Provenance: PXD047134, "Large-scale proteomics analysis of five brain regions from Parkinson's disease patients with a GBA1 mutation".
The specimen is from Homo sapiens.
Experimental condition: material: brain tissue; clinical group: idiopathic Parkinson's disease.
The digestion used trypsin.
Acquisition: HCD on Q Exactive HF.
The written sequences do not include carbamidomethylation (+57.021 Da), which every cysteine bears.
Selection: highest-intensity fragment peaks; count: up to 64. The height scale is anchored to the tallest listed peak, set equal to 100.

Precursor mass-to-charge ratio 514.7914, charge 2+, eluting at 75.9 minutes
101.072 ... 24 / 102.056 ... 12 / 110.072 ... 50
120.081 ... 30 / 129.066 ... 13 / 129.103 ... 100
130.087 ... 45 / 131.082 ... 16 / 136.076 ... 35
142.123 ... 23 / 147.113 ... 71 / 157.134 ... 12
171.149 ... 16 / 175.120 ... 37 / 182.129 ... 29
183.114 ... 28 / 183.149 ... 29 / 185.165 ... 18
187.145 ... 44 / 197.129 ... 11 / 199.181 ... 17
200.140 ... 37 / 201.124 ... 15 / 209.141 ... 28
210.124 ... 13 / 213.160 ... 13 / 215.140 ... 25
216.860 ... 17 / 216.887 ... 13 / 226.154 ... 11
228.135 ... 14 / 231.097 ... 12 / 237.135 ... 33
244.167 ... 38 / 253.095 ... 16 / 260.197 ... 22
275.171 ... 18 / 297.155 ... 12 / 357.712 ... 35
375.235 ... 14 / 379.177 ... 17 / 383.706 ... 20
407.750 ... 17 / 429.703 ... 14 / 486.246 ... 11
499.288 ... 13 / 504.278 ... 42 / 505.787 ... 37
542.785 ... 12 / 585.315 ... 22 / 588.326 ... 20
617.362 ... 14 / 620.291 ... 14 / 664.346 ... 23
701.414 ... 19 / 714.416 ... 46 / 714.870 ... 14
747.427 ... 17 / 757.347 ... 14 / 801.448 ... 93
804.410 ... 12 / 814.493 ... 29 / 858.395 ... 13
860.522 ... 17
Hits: {"QVSPIESLR": 0.99}
Mods: none
Calculated monoisotopic mass: 1027.5662 Da
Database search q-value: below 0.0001
Species: Homo sapiens
Neutral mass: 1027.568 Da
Residues whose order the peaks leave open: Q1-V2, S7-L8
Peak identities:
ion	m/z
a1	101.072
E immonium	102.056
y1	175.120
a2	200.140
b2-H2O	210.124
b2	228.135
b3-H2O	297.155
y6^2	357.712
y3	375.235
y4	504.278
parent-H2O^2	505.787
y5	617.362
y6	714.416
y7	801.448